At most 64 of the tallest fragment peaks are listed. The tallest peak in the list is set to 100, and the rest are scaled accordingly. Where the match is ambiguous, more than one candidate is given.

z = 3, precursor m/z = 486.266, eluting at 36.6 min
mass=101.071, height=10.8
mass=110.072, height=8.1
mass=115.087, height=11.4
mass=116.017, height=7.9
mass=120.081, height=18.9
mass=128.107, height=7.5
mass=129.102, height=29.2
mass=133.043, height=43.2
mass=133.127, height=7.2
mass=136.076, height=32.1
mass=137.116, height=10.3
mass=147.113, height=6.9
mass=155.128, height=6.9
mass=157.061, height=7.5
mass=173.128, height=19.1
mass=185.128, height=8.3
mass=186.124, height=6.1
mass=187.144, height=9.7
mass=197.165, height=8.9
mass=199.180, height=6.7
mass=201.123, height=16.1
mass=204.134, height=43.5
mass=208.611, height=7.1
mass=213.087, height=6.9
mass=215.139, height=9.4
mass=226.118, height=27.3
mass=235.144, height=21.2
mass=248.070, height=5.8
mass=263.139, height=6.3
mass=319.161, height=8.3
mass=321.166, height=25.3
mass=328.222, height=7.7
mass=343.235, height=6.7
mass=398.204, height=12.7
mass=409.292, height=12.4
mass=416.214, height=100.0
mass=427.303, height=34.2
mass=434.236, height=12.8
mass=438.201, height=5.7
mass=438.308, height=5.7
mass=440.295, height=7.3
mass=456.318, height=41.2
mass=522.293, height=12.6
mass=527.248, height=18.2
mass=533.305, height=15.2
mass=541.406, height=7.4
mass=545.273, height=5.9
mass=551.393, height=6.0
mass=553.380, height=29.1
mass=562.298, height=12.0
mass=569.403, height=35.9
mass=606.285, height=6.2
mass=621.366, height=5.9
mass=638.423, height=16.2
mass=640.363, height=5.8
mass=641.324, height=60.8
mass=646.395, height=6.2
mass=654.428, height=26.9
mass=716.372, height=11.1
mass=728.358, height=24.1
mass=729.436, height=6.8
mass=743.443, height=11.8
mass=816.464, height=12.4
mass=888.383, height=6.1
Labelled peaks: 147.113 [y1+], 204.134 [y2+], 319.161 [y3+], 416.214 [y4+], 208.611 [y4++], 641.324 [y6+], 321.166 [y6++], 728.358 [y7+], 888.383 [y8+], 343.235 [b3+], 456.318 [b4+], 569.403 [b5+], 729.436 [b6+], 816.464 [b7+], 129.102 [y1-H2O+], 186.124 [y2-H2O+], 398.204 [y4-H2O+], 527.248 [y5-NH3+], 438.308 [b4-H2O+], 551.393 [b5-H2O+], 541.406 [a5+], 187.144 [internal TL-CO], 213.087 [internal PD], 215.139 [internal TL], 226.118 [internal PQ], 248.070 [internal C[Carbamidomethyl]S], 328.222 [internal TLL], 438.201 [internal PQPD], 101.071 [immonium Q], 133.043 [immonium C(cam)]
Putative peptide: KTLLLC[Carbamidomethyl]SPQPDGK
How sure: firm
PTMs: carbamidomethylation on C6; Formula: C63H109N17O20S; Monoisotopic mass: 1455.7756 Da; Share of listed intensity explained: 58%; Cleavages seen: 9 of 12; Source protein: tRNA-splicing endonuclease subunit Sen34 (TSEN34, Q9BSV6); Residues: 286-298; Organism: Homo sapiens; Precursor neutral mass: 1455.776 Da; Stretches of unproven order: K1-L3, P8-Q9

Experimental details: Taxon: Homo sapiens. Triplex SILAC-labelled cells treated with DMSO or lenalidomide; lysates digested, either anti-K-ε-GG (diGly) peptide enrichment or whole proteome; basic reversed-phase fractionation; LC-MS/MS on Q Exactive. Proteolytic enzyme: trypsin. How were the ions fragmented? By HCD.